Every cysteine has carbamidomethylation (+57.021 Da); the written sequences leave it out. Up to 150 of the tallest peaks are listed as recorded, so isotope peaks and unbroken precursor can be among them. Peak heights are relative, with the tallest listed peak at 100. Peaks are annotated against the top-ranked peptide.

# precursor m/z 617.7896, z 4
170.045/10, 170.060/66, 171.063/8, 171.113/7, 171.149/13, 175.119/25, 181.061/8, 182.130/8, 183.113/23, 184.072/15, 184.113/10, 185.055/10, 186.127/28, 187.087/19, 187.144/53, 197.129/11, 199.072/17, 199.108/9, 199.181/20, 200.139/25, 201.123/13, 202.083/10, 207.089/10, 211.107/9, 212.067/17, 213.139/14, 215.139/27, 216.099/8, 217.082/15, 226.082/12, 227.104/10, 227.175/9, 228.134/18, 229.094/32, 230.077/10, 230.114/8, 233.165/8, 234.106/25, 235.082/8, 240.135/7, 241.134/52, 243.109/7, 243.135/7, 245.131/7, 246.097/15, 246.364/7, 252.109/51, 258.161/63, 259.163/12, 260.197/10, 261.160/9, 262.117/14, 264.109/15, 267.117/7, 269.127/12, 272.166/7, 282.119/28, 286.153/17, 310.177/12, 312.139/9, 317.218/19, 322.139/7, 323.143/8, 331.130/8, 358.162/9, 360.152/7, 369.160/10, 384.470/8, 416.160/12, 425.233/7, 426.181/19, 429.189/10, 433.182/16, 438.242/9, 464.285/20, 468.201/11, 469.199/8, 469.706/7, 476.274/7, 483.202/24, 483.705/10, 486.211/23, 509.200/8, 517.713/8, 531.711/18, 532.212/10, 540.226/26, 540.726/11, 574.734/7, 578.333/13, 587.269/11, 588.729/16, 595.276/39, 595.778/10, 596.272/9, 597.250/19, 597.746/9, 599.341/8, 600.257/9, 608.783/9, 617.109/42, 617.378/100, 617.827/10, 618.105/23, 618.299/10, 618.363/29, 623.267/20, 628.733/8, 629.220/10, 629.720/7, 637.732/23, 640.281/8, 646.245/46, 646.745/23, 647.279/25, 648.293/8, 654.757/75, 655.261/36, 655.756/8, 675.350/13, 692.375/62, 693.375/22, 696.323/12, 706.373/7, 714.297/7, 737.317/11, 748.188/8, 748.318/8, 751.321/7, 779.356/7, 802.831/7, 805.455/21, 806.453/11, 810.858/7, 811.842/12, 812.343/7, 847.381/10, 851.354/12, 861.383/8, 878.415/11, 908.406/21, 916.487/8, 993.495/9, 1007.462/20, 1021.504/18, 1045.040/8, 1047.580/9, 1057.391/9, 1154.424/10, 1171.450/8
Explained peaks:
mz,ion
654.757,b11^2+
692.375,y6
252.109,b2
646.245,b11-NH3^2+
595.276,a5
655.261,b11^2+ isotope
540.226,b9^2+
483.202,b8^2+
646.745,b11-NH3^2+ isotope
486.211,b4
693.375,y6 isotope
805.455,y7
623.267,b5
464.285,y4
317.218,y3
426.181,b7^2+
597.250,b10^2+
531.711,b9-NH3^2+
588.729,b10-NH3^2+
433.182,NNFG internal
675.350,y6-NH3
578.333,y5
851.354,b7
737.317,b6
806.453,y7 isotope
468.201,b4-H2O
540.726,b9^2+ isotope
532.212,b9-NH3^2+ isotope
369.160,b6^2+
260.197,y2
483.705,b8^2+ isotope
312.139,b5^2+
597.746,b10^2+ isotope
916.487,y8-NH3
235.082,b2-NH3
360.152,b6-H2O^2+
Top candidate: HNSFHNNNNNDLNQINNFGIK
Confidence: 99%
Next best: none
Precursor error: -3.4 ppm
Bond coverage: 15 of 20
Source protein: Erythrocyte membrane-associated antigen (PF3D7_0703500, Q8IC35)
Protein positions: 725-745
Stretches of unproven order: H1-N2, S3-F4, L12-Q14, I20-K21

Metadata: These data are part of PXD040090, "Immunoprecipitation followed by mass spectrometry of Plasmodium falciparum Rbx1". In terms of species, the sample is from Plasmodium falciparum 3D7. Sample conditions: genotype: episomal PfRbx1-myc expression; treatment: Myc-Trap immunoprecipitation; extract: anti-Myc immunoprecipitate eluate. Proteolytic enzyme: trypsin. Instrument and fragmentation method: Q Exactive HF, HCD.